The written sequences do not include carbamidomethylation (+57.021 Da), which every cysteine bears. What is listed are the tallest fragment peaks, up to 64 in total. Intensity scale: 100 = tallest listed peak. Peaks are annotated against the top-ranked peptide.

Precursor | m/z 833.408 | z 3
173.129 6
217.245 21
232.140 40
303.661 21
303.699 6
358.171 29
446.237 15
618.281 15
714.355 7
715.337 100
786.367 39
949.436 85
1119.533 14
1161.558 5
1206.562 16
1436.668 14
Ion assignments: 715.337 -> b6, 949.436 -> y15++, 1119.533 -> b18++
Match: EVCIVNYRLEAHYSVAWM[+15.9949]NK
Confidence in the match: 60%
Close rivals: none

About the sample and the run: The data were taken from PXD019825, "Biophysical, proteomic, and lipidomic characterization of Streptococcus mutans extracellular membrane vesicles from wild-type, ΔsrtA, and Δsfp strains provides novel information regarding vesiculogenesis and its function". The specimen is from Streptococcus mutans serotype C. Experimental condition: material: cytoplasmic membrane; medium: Terleckyj defined medium; genotype: wild type. The proteins were cleaved with trypsin. The instrument was Q Exactive HF.